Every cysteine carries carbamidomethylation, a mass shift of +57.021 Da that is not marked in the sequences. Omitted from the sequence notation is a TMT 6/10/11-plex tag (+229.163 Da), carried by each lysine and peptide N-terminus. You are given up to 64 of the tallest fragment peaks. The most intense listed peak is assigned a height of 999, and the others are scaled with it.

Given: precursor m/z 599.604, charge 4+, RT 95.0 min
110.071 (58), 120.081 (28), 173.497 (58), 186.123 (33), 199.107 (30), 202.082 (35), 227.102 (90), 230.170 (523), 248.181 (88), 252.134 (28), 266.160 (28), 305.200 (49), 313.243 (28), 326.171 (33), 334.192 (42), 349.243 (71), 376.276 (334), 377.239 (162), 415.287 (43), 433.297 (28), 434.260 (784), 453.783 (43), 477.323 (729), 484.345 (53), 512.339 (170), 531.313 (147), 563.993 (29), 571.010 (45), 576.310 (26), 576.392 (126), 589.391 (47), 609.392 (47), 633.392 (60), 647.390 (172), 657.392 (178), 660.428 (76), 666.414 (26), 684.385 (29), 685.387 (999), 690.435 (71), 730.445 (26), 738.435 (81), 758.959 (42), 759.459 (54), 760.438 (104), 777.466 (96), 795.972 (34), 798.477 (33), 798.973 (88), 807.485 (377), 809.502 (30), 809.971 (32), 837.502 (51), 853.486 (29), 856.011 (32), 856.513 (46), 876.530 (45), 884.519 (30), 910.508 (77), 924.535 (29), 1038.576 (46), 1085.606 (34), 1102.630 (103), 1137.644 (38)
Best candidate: FGPPGPPGKPEVSNVTK
Confidence: near certain
Modified residues: only the fixed ones | Chemical formula: C102[13C]12H182N23[15N]3O29 | Bond coverage: 15 of 16 | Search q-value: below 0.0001 | Precursor neutral mass: 2394.387 Da | Order not shown by the fragments: P10-E11
Assignments: 376.28 y(1); 477.32 y(2); 576.39 y(3); 690.44 y(4); 777.47 y(5); 876.53 y(6); 1102.63 y(8); 730.45 y(9)++; 758.96 y(10)++; 807.49 y(11)++; 856.01 y(12)++; 571.01 y(12)+++; 884.52 y(13)++; 377.24 b(1); 434.26 b(2); 531.31 b(3); 685.39 b(5); 647.39 b(9)++; 760.44 b(11)++; 809.97 b(12)++; 853.49 b(13)++; 910.51 b(14)++; 759.46 y(5)-H2O; 1085.61 y(8)-NH3; 798.48 y(11)-H2O++; 798.97 y(11)-NH3++; 924.54 y(14)-NH3++; 349.24 a(1); 657.39 a(5); 199.11 internal-PE-CO; 202.08 internal-SN; 227.10 internal-PE; 252.13 internal-GPP; 326.17 internal-PEV; 415.29 internal-GK; 512.34 internal-PGK; 609.39 internal-PPGK; 738.44 internal-PGKPE; 837.50 internal-PGKPEV; 120.08 Imm-F; 230.17 tag ion; 856.51 y(12)++ 13C

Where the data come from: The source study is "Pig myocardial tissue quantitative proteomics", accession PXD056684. The sample was prepared from Sus scrofa domesticus. Experimental condition: strain: Large White; material: myocardial tissue. Protein digestion was performed with trypsin. Data were collected with HCD fragmentation on Orbitrap Fusion.